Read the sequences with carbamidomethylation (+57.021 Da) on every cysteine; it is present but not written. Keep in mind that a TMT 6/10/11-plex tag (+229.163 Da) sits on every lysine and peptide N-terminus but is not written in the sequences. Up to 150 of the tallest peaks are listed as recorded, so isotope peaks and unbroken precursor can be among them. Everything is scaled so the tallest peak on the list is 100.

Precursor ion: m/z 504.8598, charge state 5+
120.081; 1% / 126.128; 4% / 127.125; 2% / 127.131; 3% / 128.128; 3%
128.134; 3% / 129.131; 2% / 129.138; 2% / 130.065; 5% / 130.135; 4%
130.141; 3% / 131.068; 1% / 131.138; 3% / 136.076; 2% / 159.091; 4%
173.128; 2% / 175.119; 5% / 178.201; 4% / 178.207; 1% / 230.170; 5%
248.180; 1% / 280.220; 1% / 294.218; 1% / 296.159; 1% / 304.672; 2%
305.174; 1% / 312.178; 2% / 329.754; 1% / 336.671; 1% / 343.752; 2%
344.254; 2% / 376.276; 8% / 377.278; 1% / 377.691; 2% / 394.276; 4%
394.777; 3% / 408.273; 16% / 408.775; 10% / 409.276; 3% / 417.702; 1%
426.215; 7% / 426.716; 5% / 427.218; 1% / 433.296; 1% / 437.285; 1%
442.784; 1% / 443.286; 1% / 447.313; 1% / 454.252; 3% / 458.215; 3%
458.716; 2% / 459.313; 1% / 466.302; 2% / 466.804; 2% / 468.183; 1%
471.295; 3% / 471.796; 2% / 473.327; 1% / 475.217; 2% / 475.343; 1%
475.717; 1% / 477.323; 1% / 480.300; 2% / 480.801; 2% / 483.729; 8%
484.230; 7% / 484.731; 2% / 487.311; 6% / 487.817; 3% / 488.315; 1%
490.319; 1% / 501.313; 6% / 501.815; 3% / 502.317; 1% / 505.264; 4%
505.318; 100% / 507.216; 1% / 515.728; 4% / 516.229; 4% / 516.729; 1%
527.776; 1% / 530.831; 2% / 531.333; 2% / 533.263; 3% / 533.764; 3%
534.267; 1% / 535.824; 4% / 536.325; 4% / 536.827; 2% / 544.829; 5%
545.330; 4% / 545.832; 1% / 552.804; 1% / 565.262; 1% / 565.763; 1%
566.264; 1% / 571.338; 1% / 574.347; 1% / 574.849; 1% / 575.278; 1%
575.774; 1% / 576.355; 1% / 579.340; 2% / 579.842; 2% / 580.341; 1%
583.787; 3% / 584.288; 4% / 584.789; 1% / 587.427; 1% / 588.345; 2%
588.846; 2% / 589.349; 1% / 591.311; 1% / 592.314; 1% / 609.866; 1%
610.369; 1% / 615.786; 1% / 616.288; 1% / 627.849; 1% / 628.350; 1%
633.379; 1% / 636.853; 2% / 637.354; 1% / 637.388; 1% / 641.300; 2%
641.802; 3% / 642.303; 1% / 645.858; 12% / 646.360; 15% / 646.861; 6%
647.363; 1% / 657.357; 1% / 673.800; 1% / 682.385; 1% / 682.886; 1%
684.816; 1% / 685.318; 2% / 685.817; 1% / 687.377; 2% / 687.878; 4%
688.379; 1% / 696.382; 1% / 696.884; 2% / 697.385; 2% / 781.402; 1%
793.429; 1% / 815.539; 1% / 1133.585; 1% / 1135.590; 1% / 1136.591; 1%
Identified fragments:
175.119,y1 +R
336.671,y5++
458.215,y7++ +NE
515.728,y8++ +D
565.262,y9++ +V
615.786,y10++ +T
587.427,b1 +K
294.218,b1++
343.752,b2++ +V
815.539,b3 +E
408.273,b3++
501.313,b4++ +W
544.829,b5++ +S
588.345,b6++ +S
645.858,b7++ +D
696.382,b8++ +T
304.672,y5-CH4SO++
426.215,y7-CH4SO++
483.729,y8-CH4SO++
533.263,y9-CH4SO++
583.787,y10-CH4SO++
535.824,b5-H2O++
579.340,b6-H2O++
636.853,b7-H2O++
687.377,b8-H2O++
159.091,imm. W
230.170,whole tag
126.128,tag reporter
127.125,tag reporter
127.131,tag reporter
128.128,tag reporter
128.134,tag reporter
129.131,tag reporter
129.138,tag reporter
130.135,tag reporter
130.141,tag reporter
131.138,tag reporter
305.174,y5-CH4SO++ iso1
344.254,b2++ iso1
408.775,b3++ iso1
409.276,b3++ iso2
426.716,y7-CH4SO++ iso1
427.218,y7-CH4SO++ iso2
458.716,y7++ iso1
484.230,y8-CH4SO++ iso1
484.731,y8-CH4SO++ iso2
501.815,b4++ iso1
502.317,b4++ iso2
516.229,y8++ iso1
516.729,y8++ iso2
533.764,y9-CH4SO++ iso1
534.267,y9-CH4SO++ iso2
536.325,b5-H2O++ iso1
536.827,b5-H2O++ iso2
545.330,b5++ iso1
545.832,b5++ iso2
565.763,y9++ iso1
566.264,y9++ iso2
579.842,b6-H2O++ iso1
580.341,b6-H2O++ iso2
584.288,y10-CH4SO++ iso1
584.789,y10-CH4SO++ iso2
588.846,b6++ iso1
589.349,b6++ iso2
616.288,y10++ iso1
637.354,b7-H2O++ iso1
646.360,b7++ iso1
646.861,b7++ iso2
647.363,b7++ iso3
696.884,b8++ iso1
697.385,b8++ iso2
Sequence: KVEWSSDTVDNEHM[Oxidation]GRR, 0.99
Modifications: oxidation on M14; Formula: C100[13C]8H172N30[15N]2O35S; Theoretical neutral mass: 2519.2593 Da; Precursor error: +1.3 ppm; Explained intensity: 51%; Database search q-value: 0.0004; Source protein: E3 ubiquitin-protein ligase PPP1R11 (Ppp1r11, Q8K1L5); Position in protein: 45-61; Neutral mass: 2519.263 Da; Order not fixed by the main ion series: N11-E12, H13-R16

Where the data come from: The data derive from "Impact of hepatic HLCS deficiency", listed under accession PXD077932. Sample organism: Mus musculus. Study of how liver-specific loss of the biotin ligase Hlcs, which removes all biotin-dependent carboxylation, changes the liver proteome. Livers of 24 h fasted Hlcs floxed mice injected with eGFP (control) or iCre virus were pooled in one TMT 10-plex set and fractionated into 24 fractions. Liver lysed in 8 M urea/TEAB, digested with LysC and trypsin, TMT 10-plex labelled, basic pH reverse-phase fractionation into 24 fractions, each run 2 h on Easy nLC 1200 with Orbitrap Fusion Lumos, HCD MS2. Conditions of this sample: run type: fraction series; material: liver; genotype: Hlcs floxed; time: 24 h fasted; tmt mix: eGFP-injected control and iCre-injected Hlcs liver knockout; fraction: 3. The digesting enzyme was trypsin. Instrument used: Orbitrap Fusion Lumos. Fragmentation used: HCD.